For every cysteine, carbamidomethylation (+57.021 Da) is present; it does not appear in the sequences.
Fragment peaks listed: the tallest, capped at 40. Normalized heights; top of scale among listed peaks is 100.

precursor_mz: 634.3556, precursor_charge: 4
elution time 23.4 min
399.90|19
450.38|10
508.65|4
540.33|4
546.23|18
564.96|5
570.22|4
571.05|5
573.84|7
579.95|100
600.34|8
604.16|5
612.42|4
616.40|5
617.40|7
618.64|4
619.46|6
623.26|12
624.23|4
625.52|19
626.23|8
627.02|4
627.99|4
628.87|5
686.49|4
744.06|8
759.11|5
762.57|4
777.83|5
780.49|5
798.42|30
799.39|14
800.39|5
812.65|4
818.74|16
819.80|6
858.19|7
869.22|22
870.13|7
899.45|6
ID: LKHQPDGKYVVVTGITPTPLGEGK
Assignment confidence: highly likely
PTMs: none | Formula: C115H188N30O34 | Monoisotopic mass: 2533.3904 Da | Mass error: +1.1 ppm | From protein: C-1-tetrahydrofolate synthase, cytoplasmic (MTHFD1, A0A9L0SVF2) | Residues: 363-386 | Stretches of unproven order: L1-I15, P17-T18, P19-K24
Annotated peaks: y8++ = 399.90, y9++ = 450.38, b15+++ = 546.23, b16+++ = 579.95, y6 = 600.34, y8 = 798.42, y8 isotope = 799.39, b15++ = 818.74, b16++ = 869.22, y9 = 899.45

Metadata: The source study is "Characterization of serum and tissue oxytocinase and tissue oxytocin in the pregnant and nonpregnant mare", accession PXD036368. Source organism: Equus caballus. Tissue homogenized in RIPA buffer, SDS-PAGE, gel bands excised, in-gel trypsin digestion; nanoLC on PepMap C18 with a 60 min gradient, Orbitrap Fusion positive mode, DDA with CID ion-trap MS/MS. Proteins were subjected to digestion with trypsin. The instrument was Orbitrap Fusion. Fragment m/z values are accurate only to about 0.5.